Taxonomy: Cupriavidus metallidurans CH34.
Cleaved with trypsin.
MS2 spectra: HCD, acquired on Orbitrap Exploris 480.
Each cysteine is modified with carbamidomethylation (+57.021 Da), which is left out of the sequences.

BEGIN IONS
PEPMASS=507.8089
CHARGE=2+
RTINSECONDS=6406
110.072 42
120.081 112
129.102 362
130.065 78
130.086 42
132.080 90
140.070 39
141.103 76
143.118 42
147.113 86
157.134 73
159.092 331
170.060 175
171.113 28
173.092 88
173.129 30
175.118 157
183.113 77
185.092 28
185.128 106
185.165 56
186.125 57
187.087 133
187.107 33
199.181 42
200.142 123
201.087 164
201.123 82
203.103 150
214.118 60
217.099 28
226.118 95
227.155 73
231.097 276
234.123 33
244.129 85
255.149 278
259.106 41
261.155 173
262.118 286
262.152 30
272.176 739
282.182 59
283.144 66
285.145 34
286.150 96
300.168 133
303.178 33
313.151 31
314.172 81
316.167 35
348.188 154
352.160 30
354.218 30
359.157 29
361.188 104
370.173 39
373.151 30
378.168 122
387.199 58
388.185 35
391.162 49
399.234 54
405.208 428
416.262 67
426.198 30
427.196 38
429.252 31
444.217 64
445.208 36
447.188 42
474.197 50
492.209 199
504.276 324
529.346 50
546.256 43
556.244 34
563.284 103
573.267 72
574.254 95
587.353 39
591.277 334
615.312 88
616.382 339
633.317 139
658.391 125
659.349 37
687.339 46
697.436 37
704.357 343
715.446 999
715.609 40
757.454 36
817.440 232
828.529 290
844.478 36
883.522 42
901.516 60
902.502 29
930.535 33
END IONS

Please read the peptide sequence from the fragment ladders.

The precursor has m/z 507.8089 and charge 2+, which gives a neutral mass of 1013.603 Da.

y series, C-terminal residue first, counted from water plus a proton (19.018):
y1 175.118: +156.100 = R
y2 303.178: +128.060 = Q
y3 416.262: +113.084 = L/I
y4 529.346: +113.084 = L/I
y5 616.382: +87.036 = S
y6 715.446: +99.064 = V
y7 828.529: +113.083 = L/I
Delta (MH+ - last y): 186.08 = W

In the b series, reading runs from the N-terminus and begins at a proton (1.007):
b2 300.168: +299.161 = possibly L/I + W
b3 399.234: +99.066 = V

This spectrum was matched to WIVSLLQR, which has a computed mass of 1013.602 Da. Caveat: nothing in these steps tells L from I.

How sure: high, 99%
Peak annotations: [(159.092, "immonium W"), (175.118, "y1"), (272.176, "a2"), (286.150, "y2-17"), (300.168, "b2"), (303.178, "y2"), (399.234, "b3"), (416.262, "y3"), (529.346, "y4"), (616.382, "y5"), (697.436, "y6-18"), (715.446, "y6"), (828.529, "y7")]
Further peaks fit a co-eluting peptide: TEFNVILAEVGSNK, 3+, precursor 507.60. Ions: y1 147.113, b2 231.097, y2 261.155, y3 348.188, b3 378.168, y4 405.208, b4 492.209, y5 504.276, b5 591.277, y6 633.317, b6 704.357, b7 817.440